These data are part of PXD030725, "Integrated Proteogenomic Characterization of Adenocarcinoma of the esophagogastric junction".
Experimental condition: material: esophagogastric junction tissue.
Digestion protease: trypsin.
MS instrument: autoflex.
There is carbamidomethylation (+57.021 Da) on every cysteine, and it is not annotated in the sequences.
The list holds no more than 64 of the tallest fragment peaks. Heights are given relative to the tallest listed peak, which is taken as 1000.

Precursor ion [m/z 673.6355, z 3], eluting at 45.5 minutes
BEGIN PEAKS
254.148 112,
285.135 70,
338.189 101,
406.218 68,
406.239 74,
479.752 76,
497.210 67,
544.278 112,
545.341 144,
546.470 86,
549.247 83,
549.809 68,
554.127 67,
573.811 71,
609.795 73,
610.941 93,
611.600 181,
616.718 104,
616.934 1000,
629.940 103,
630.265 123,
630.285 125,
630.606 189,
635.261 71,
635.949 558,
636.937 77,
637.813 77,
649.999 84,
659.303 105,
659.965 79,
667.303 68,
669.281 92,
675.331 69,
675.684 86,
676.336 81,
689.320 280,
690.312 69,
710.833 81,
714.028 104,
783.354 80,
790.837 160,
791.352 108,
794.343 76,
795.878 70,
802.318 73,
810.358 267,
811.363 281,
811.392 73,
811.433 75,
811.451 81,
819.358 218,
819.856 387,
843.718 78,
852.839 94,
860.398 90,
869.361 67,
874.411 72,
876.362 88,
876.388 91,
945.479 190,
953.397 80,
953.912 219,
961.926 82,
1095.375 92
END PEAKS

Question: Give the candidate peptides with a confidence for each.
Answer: IGPNGCDSMEFHESGLLR 99%

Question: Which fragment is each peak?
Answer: 406.22: y7^2, 479.75: y8^2, 544.28: y9^2, 545.34: y5, 609.80: y10^2, 616.93: y16^3, 710.83: y12^2, 790.84: y13^2, 810.36: y14-H2O^2, 811.45: y7, 819.36: y14^2, 819.86: y14^2 13C, 876.39: y15^2, 953.40: y17^2